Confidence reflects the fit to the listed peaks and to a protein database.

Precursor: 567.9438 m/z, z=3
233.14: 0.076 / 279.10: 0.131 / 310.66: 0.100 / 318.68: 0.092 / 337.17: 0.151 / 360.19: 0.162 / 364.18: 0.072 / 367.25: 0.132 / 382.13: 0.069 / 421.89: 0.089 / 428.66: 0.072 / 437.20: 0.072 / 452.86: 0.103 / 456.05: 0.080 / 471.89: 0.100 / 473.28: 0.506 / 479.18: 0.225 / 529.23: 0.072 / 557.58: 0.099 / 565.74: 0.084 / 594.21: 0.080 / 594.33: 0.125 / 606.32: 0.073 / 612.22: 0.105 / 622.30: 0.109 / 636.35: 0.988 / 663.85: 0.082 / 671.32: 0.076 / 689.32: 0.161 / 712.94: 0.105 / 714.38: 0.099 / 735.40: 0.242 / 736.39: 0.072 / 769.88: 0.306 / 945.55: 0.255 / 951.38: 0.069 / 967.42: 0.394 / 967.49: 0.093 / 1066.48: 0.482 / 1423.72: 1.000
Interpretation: YDPDHEPLVYLQGR [very high, 99%]
Chemical formula: C77H112N20O24
Theoretical neutral mass: 1700.8158 Da
Precursor error: -3.7 ppm
Matched intensity: 70%
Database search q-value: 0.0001
From protein: FMN reductase (CCNA_02358, A0A0H3CAG3)
Taxon: Caulobacter vibrioides
Observed mass: 1700.810 Da
Assignments:
233.14: 0.076 = ? / 279.10: 0.131 = b(2)+ / 310.66: 0.100 = ? / 318.68: 0.092 = y(5)++ / 337.17: 0.151 = ? / 360.19: 0.162 = y(3)+ / 364.18: 0.072 = ? / 367.25: 0.132 = ? / 382.13: 0.069 = int DHE / 421.89: 0.089 = ? / 428.66: 0.072 = ? / 437.20: 0.072 = ? / 452.86: 0.103 = ? / 456.05: 0.080 = ? / 471.89: 0.100 = ? / 473.28: 0.506 = y(4)+ / 479.18: 0.225 = int PDHE / 529.23: 0.072 = ? / 557.58: 0.099 = ? / 565.74: 0.084 = ? / 594.21: 0.080 = ? / 594.33: 0.125 = ? / 606.32: 0.073 = y(10)++ / 612.22: 0.105 = ? / 622.30: 0.109 = ? / 636.35: 0.988 = y(5)+ / 663.85: 0.082 = y(11)++ / 671.32: 0.076 = ? / 689.32: 0.161 = int PDHEPL / 712.94: 0.105 = ? / 714.38: 0.099 = ? / 735.40: 0.242 = y(6)+ / 736.39: 0.072 = ? / 769.88: 0.306 = y(13)++ / 945.55: 0.255 = y(8)+ / 951.38: 0.069 = ? / 967.42: 0.394 = b(8)+ / 967.49: 0.093 = ? / 1066.48: 0.482 = b(9)+ / 1423.72: 1.000 = y(12)+

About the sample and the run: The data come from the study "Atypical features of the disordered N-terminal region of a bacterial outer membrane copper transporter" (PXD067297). This sample is of Caulobacter vibrioides NA1000 origin. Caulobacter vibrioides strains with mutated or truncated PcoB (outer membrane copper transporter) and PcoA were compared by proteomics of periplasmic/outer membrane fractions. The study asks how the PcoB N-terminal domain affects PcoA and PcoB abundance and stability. Experimental condition: strain: NA1000; medium: PYE. The peptides come from proteins digested with trypsin. The instrument in this experiment was timsTOF Pro.